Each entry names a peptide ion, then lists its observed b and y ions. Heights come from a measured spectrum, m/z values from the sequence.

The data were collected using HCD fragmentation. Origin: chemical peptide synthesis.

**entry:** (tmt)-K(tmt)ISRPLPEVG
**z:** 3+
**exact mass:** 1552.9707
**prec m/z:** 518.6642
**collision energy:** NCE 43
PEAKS
175.108:812 (y2)
294.218:688 (b1²⁺)
350.760:875 (b2²⁺)
394.276:812 (b3²⁺)
401.203:812 (y4)
472.326:438 (b4²⁺)
520.853:312 (b5²⁺)
577.395:438 (b6²⁺)
587.428:312 (b1)
625.921:188 (b7²⁺)
690.442:1000 (b8²⁺)
767.441:62 (y7)
787.544:125 (b3)
854.473:188 (y8)
967.557:250 (y9)

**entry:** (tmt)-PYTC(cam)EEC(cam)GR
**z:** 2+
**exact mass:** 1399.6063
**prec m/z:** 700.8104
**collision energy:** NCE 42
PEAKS
175.119:1000 (y1)
232.140:280 (y2)
392.171:680 (y3)
490.286:420 (b2)
521.214:530 (y4)
591.334:370 (b3)
751.365:250 (b4)
810.287:180 (y6)
880.407:430 (b5)
1009.450:320 (b6)
1074.398:200 (y8)

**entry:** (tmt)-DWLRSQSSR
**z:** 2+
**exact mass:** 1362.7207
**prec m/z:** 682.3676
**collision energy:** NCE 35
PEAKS
175.119:260 (y1)
262.151:20 (y2)
345.197:200 (b1)
349.183:20 (y3)
400.734:20 (b4²⁺)
477.242:40 (y4)
510.273:1000 (y8²⁺)
531.276:60 (b2)
564.274:110 (y5)
595.312:80 (b8²⁺)
644.361:60 (b3)
800.462:40 (b4)
887.494:20 (b5)
1019.538:60 (y8)
1189.616:140 (b8)

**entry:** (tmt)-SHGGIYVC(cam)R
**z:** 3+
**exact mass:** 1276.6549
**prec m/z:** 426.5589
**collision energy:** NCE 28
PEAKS
175.119:80 (y1)
217.613:20 (y3²⁺)
227.634:410 (b2²⁺)
256.145:390 (b3²⁺)
284.656:870 (b4²⁺)
299.144:140 (y4²⁺)
317.202:60 (b1)
335.150:210 (y2)
341.198:310 (b5²⁺)
355.686:20 (y5²⁺)
422.729:180 (b6²⁺)
434.218:500 (y3)
454.261:170 (b2)
511.283:60 (b3)
568.304:420 (b4)
597.281:1000 (y4)
681.388:140 (b5)
710.365:120 (y5)
767.387:140 (y6)
824.408:140 (y7)
844.451:20 (b6)

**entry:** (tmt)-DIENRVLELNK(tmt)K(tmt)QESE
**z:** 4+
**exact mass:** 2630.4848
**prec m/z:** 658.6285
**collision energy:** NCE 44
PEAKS
148.060:70 (y1)
235.092:40 (y2)
345.197:1000 (b1)
429.238:170 (b5²⁺)
458.281:510 (b2)
478.772:30 (b6²⁺)
535.314:40 (b7²⁺)
559.326:150 (y10³⁺)
587.324:490 (b3)
599.835:90 (b8²⁺)
660.880:50 (y7²⁺)
682.397:30 (y13³⁺)
701.367:130 (b4)
713.399:20 (b10²⁺)
717.422:40 (y8²⁺)
781.943:30 (y9²⁺)
838.485:50 (y10²⁺)
849.452:80 (y5)
857.468:30 (b5)
888.019:30 (y11²⁺)
1198.663:40 (b8)
1425.790:30 (b10)

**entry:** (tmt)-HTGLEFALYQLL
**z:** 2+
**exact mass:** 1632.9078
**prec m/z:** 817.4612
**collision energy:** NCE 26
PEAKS
132.102:30 (y1)
245.186:90 (y2)
367.229:20 (b1)
373.245:120 (y3)
457.750:120 (b6²⁺)
493.269:830 (b7²⁺)
536.308:90 (y4)
549.811:910 (b8²⁺)
631.343:400 (b9²⁺)
638.382:40 (b4)
649.392:20 (y5)
695.372:1000 (b10²⁺)
751.914:400 (b11²⁺)
767.425:90 (b5)
914.493:70 (b6)
985.530:180 (b7)
1098.615:280 (b8)
1261.678:130 (b9)
1389.736:20 (b10)

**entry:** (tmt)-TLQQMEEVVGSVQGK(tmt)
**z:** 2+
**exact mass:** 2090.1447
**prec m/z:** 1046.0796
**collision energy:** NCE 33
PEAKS
331.218:500 (b1)
376.276:300 (y1)
433.297:590 (y2)
444.302:470 (b2)
561.356:560 (y3)
572.361:610 (b3)
660.424:200 (y4)
700.419:550 (b4)
747.456:200 (y5)
804.478:1000 (y6)
831.460:340 (b5)
903.546:590 (y7)
960.502:350 (b6)
1002.615:320 (y8)
1089.545:490 (b7)
1131.657:210 (y9)
1188.613:470 (b8)
1260.700:190 (y10)
1287.682:410 (b9)
1344.703:100 (b10)
1391.740:240 (y11)
1431.735:80 (b11)
1519.799:110 (y12)
1647.857:90 (y13)
1658.862:40 (b13)

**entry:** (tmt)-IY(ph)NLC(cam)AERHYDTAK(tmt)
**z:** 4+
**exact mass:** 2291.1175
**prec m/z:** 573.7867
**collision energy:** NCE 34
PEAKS
224.160:20 (y2²⁺)
274.684:30 (y3²⁺)
343.254:180 (b1)
373.875:40 (y7³⁺)
376.276:670 (y1)
413.729:10 (y5²⁺)
440.568:40 (y9³⁺)
447.313:630 (y2)
482.258:40 (y6²⁺)
489.565:90 (b9³⁺)
493.912:200 (y10³⁺)
531.607:80 (y11³⁺)
543.920:70 (b10³⁺)
548.361:810 (y3)
560.309:150 (y7²⁺)
582.262:960 (b11³⁺)
586.284:150 (b2)
615.945:90 (b12³⁺)
624.830:280 (y8²⁺)
639.624:50 (b13³⁺)
660.349:980 (y9²⁺)
663.387:460 (y4)
665.315:230 (b8²⁺)
700.327:1000 (b3)
733.844:520 (b9²⁺)
740.364:740 (y10²⁺)
796.906:60 (y11²⁺)
813.411:300 (b4)
826.451:50 (y5)
872.889:80 (b11²⁺)
963.510:20 (y6)
973.442:20 (b5)
1173.521:30 (b7)

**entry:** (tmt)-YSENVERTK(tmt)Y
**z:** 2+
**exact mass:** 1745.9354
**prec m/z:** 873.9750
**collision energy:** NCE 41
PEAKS
393.234:1000 (b1)
480.266:240 (b2)
539.339:300 (y2)
609.308:970 (b3)
640.387:690 (y3)
723.351:1000 (b4)
783.438:190 (b9²⁺)
796.488:490 (y4)
822.419:600 (b5)
925.530:200 (y5)
951.462:760 (b6)
1138.642:570 (y7)
1354.716:630 (y9)

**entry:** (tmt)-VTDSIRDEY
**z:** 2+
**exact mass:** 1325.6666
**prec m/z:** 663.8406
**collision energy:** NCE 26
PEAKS
182.081:57 (y1)
329.239:186 (b1)
451.269:214 (b6²⁺)
508.782:486 (b7²⁺)
545.313:800 (b3)
573.304:657 (b8²⁺)
695.336:43 (y5)
745.429:186 (b5)
782.368:1000 (y6)
897.395:71 (y7)
998.443:414 (y8)

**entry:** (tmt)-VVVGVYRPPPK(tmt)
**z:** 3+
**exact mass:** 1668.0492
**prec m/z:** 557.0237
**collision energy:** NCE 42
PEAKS
237.168:100 (y2²⁺)
285.694:520 (y3²⁺)
329.239:960 (b1)
334.221:240 (y4²⁺)
376.276:760 (y1)
428.307:710 (b2)
473.328:1000 (y2)
493.803:30 (y6²⁺)
501.819:410 (b7²⁺)
527.375:310 (b3)
543.337:20 (y7²⁺)
550.345:30 (b8²⁺)
570.381:850 (y3)
571.848:60 (y8²⁺)
584.397:770 (b4)
621.382:110 (y9²⁺)
667.434:720 (y4)
670.916:240 (y10²⁺)
683.465:500 (b5)
846.529:130 (b6)
986.598:80 (y6)
1002.630:20 (b7)
1142.688:80 (y8)
1241.757:50 (y9)
1340.825:30 (y10)